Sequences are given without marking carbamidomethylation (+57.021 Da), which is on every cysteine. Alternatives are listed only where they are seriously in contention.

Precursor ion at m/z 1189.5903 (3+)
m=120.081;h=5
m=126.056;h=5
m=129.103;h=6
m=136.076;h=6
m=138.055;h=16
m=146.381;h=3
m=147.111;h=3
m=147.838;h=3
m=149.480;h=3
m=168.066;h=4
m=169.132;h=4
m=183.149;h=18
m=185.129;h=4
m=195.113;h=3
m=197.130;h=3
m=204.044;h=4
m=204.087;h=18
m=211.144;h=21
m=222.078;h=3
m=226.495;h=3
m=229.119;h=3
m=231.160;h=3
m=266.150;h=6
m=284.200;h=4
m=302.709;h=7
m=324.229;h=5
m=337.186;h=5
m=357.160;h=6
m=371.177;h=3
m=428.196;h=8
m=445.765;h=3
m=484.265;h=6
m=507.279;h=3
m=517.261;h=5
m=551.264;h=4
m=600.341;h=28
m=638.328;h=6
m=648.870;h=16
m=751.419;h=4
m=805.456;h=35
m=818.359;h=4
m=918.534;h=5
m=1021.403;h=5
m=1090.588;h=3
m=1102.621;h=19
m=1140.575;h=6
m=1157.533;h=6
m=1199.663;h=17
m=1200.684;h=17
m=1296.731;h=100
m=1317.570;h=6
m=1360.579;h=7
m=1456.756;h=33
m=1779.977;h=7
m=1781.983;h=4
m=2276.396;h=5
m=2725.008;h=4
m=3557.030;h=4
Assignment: [Carbamyl]-CTEEGKWSPELPVCAPIICPPPSIPTFATLR
Match confidence: 40%
Close rivals: other [60%]
Neutral mass: 3565.749 Da
Annotation:
m=120.081;h=5 [imm F]
m=126.056;h=5 [n/a]
m=129.103;h=6 [n/a]
m=136.076;h=6 [n/a]
m=138.055;h=16 [n/a]
m=146.381;h=3 [n/a]
m=147.111;h=3 [n/a]
m=147.838;h=3 [n/a]
m=149.480;h=3 [n/a]
m=168.066;h=4 [n/a]
m=169.132;h=4 [internal PV-CO]
m=183.149;h=18 [internal LP-CO]
m=185.129;h=4 [n/a]
m=195.113;h=3 [internal PP]
m=197.130;h=3 [internal PV]
m=204.044;h=4 [b1+]
m=204.087;h=18 [n/a]
m=211.144;h=21 [internal LP]
m=222.078;h=3 [n/a]
m=226.495;h=3 [n/a]
m=229.119;h=3 [n/a]
m=231.160;h=3 [n/a]
m=266.150;h=6 [n/a]
m=284.200;h=4 [n/a]
m=302.709;h=7 [n/a]
m=324.229;h=5 [internal PII]
m=337.186;h=5 [n/a]
m=357.160;h=6 [internal PVC]
m=371.177;h=3 [internal ICP]
m=428.196;h=8 [internal PVCA]
m=445.765;h=3 [n/a]
m=484.265;h=6 [n/a]
m=507.279;h=3 [n/a]
m=517.261;h=5 [n/a]
m=551.264;h=4 [n/a]
m=600.341;h=28 [y11++]
m=638.328;h=6 [internal PVCAPI]
m=648.870;h=16 [y12++]
m=751.419;h=4 [n/a]
m=805.456;h=35 [y7+]
m=818.359;h=4 [n/a]
m=918.534;h=5 [y8+]
m=1021.403;h=5 [b8+]
m=1090.588;h=3 [n/a]
m=1102.621;h=19 [y10+]
m=1140.575;h=6 [n/a]
m=1157.533;h=6 [n/a]
m=1199.663;h=17 [y11+]
m=1200.684;h=17 [n/a]
m=1296.731;h=100 [y12+]
m=1317.570;h=6 [n/a]
m=1360.579;h=7 [b11+]
m=1456.756;h=33 [y13+]
m=1779.977;h=7 [y16+]
m=1781.983;h=4 [n/a]
m=2276.396;h=5 [n/a]
m=2725.008;h=4 [n/a]
m=3557.030;h=4 [n/a]

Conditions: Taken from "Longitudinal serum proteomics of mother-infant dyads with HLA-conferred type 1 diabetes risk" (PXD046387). Organism(s): Homo sapiens. Experimental condition: material: serum; clinical group: HLA-conferred type 1 diabetes risk. The proteins were cleaved with trypsin. Setup: Q Exactive HF, HCD.